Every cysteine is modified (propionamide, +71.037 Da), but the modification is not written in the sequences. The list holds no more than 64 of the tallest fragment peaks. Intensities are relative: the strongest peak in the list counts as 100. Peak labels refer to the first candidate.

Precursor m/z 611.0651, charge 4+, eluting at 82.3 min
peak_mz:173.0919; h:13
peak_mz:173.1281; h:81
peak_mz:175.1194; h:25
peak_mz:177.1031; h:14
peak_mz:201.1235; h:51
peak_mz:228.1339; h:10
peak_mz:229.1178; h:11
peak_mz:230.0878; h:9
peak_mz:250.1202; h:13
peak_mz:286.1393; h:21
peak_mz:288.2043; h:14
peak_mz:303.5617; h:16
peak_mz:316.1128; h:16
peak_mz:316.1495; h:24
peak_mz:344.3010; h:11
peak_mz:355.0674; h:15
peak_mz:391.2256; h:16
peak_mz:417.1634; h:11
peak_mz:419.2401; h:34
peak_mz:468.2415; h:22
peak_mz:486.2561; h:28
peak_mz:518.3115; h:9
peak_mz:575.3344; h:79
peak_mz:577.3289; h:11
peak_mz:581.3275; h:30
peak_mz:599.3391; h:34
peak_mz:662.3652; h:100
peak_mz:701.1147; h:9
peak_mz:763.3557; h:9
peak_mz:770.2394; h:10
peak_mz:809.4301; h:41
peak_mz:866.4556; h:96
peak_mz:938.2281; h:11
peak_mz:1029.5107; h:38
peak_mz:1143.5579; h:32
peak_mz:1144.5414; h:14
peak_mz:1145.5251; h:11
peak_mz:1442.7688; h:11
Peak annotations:
175.12 y1
288.20 y2
419.24 y3
518.31 y4
575.33 y5
662.37 y6
809.43 y7
866.46 y8
1029.51 y9
1143.56 y10
201.12 b2
316.15 b3
486.26 b5
599.34 b6
468.24 b5-H2O
581.33 b6-H2O
173.13 a2
173.09 internal-TA
228.13 internal-LN
229.12 internal-DI
286.14 internal-DIG
316.11 internal-AED
417.16 internal-TAED
Candidate peptides: {"TVDIGIVTAEDALNYGFSGVMLR": "99%"}
Intensity explained: 82%
Cleavages seen: 14 of 22
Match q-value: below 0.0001
Protein's organism: Bos taurus
Order not shown by the fragments: T1-V2, I4-G5, V7-L13

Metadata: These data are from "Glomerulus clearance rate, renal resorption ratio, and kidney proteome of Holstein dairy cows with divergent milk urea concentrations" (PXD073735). The sample comes from Bos taurus. The sample: strain: German Holstein; material: kidney cortex and medulla; medium: total mixed ration, 15% crude protein. Digestion was done with trypsin. The instrument used was Q Exactive HF.